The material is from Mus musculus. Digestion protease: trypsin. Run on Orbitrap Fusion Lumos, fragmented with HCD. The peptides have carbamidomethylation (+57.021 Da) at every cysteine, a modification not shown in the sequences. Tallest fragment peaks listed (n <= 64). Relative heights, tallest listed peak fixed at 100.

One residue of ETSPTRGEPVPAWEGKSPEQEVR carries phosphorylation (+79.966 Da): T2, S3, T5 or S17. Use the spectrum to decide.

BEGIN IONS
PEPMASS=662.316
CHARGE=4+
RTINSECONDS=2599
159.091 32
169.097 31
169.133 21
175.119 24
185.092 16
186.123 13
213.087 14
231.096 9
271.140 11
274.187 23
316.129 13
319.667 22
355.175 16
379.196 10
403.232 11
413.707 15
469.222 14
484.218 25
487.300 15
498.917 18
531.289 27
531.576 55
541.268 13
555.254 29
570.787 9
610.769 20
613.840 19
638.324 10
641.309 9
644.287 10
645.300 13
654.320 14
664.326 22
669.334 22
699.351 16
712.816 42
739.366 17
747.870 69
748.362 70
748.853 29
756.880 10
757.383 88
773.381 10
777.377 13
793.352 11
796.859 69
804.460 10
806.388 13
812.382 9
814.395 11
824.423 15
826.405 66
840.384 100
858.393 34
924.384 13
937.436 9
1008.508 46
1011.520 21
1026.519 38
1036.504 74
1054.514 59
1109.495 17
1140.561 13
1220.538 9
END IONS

The modification sits at S17, so the peptide is ETSPTRGEPVPAWEGKS[Phospho]PEQEVR. It is S17, and not T5, that fits y13+++ at 531.576, y13++ at 796.859 and b10 at 1054.514. The observation of y13+++ at 531.576, y13++ at 796.859 and b10 at 1054.514 is consistent with S17 and inconsistent with S3. y13+++ at 531.576, y13++ at 796.859 and b10 at 1054.514 will fit S17 but will not fit T2.

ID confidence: 90%
Marked peaks:
imm(W) 159.091
internal-PA 169.097
y1 175.119
internal-SP 185.092
internal-GK 186.123
b2-H2O 213.087
b2 231.096
y2 274.187
internal-WE 316.129
internal-PAW 355.175
y6++ 379.196
y3 403.232
y7-H3PO4++ 413.707
b9-H2O++ 469.222
internal-PAWE 484.218
y4 531.289
y13+++ 531.576
y9++ 555.254
y10-H3PO4++ 570.787
y10-H2O++ 610.769
internal-PTRGEP 638.324
b6-H2O 654.320
internal-PAWEGK 669.334
y12-H3PO4++ 699.351
y11++ 712.816
y6-H2O 739.366
y13-H3PO4++ 747.870
y6 757.383
y13++ 796.859
y7-H3PO4 826.405
b8-H2O 840.384
b8 858.393
y7 924.384
b9-H2O 937.436
y9-H3PO4 1011.520
a10 1026.519
b10-H2O 1036.504
b10 1054.514
y9 1109.495
y10-H3PO4 1140.561
y10-H2O 1220.538